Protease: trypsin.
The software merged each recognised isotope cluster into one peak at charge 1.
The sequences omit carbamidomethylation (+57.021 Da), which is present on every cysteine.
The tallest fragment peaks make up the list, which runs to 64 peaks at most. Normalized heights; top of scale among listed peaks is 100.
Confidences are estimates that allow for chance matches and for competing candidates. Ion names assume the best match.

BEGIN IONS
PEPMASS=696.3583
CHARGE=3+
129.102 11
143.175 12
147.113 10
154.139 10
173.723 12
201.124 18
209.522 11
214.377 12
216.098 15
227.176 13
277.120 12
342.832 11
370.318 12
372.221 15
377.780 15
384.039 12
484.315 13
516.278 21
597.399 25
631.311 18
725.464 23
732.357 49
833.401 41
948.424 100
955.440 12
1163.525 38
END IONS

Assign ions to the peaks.
147.11 (y1) | 372.22 (y3) | 516.28 (y5) | 631.31 (y6) | 732.36 (y7) | 833.40 (y8) | 948.42 (y9) | 1163.53 (y11) | 484.32 (b4) | 597.40 (b5) | 725.46 (b6) | 129.10 (y1-H2O) | 216.10 (internal QS) | 227.18 (internal LL)

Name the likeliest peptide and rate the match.
1) KLELLQAQSQDTTDSGPQK (almost certain, 99%)

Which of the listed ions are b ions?
b4, b5 and b6.